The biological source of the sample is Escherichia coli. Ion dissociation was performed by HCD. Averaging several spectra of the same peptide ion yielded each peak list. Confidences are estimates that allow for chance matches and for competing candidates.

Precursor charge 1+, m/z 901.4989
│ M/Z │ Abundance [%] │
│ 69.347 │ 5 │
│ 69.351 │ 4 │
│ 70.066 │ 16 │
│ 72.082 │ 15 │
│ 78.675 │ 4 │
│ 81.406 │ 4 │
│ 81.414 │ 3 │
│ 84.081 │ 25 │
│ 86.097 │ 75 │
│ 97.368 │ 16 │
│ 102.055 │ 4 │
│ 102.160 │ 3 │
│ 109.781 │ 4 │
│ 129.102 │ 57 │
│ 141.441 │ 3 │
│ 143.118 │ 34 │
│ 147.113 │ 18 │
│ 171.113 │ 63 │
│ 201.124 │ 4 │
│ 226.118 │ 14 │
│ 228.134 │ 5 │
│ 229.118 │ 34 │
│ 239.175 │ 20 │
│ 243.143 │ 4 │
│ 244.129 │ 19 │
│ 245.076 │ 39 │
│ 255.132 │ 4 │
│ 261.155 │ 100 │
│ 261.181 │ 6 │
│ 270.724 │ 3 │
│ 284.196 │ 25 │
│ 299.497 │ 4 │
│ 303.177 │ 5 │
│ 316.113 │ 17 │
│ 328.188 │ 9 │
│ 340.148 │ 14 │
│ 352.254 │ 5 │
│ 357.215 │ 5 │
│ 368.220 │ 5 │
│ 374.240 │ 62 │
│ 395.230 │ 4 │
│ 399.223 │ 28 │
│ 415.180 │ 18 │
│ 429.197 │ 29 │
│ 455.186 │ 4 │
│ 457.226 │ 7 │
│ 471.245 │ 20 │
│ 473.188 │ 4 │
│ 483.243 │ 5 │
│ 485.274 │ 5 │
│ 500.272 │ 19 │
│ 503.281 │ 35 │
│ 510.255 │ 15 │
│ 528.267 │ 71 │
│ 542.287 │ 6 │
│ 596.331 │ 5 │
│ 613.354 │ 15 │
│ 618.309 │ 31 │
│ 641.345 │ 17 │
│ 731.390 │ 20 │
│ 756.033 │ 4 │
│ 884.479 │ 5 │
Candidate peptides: {"AVLDELNK": "99%"}
Mods: none; Chemical formula: C39H68N10O14; Monoisotopic mass: 900.4916 Da; Cleavages seen: 6 of 7; Organism: Escherichia coli; Residues whose order the peaks leave open: A1-V2
Fragment assignments:
72.082 → imm. V
84.081 → imm. K-NH3
86.097 → imm. L/I
102.055 → imm. E
129.102 → y1-H2O
143.118 → a2
147.113 → y1
171.113 → b2
201.124 → int. LD-CO
228.134 → int. LN
229.118 → int. LD
243.143 → y2-H2O
245.076 → int. DE
261.155 → y2
284.196 → b3
328.188 → int. VLD
374.240 → y3
399.223 → b4
457.226 → int. VLDE
471.245 → int. LDEL
485.274 → y4-H2O
500.272 → a5
503.281 → y4
510.255 → b5-H2O
528.267 → b5
613.354 → a6
618.309 → y5
641.345 → b6
731.390 → y6